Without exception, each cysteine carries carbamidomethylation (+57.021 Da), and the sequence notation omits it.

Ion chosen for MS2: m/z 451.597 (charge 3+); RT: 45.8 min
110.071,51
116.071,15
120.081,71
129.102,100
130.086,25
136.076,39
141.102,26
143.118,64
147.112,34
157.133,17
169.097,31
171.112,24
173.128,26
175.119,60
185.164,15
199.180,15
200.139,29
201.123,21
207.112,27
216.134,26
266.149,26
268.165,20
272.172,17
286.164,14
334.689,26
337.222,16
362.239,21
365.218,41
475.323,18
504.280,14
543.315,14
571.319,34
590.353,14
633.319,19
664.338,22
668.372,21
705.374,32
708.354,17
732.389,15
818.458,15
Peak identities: y1 +K 147.112, y3 +SK 362.239, y4 +I 475.323, y5 +D 590.353, y6 +N[+0.9840] 705.374, y7 +L 818.458, y10++ +PAV 543.315, b2 +VA 171.112, b3 +P 268.165, b4 +P 365.218, y1-H2O 129.102, y1-NH3 130.086, a2 143.118, a4 337.222, internal APP 266.149
Putative peptide: VAPPAVLN[+0.9840]DISKK
Certainty: confident
Formula: C61H105N15O19 | Cleavages seen: 9 of 12 | From protein: Protein PRRC2C (PRRC2C, Q9Y520) | Taxon: Homo sapiens | Precursor neutral mass: 1351.769 Da | Residues whose order the peaks leave open: V1-A2, A5-V6, S11-K12

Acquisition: The analysed material came from Homo sapiens. Recorded for this sample: strain: primary human umbilical vein endothelial cells (HUVEC); material: cells; extract: nuclear protein fraction; treatment: untreated control; method: Q Exactive, data-dependent label-free. Digestion of the proteins employed trypsin. Fragmentation mode: HCD.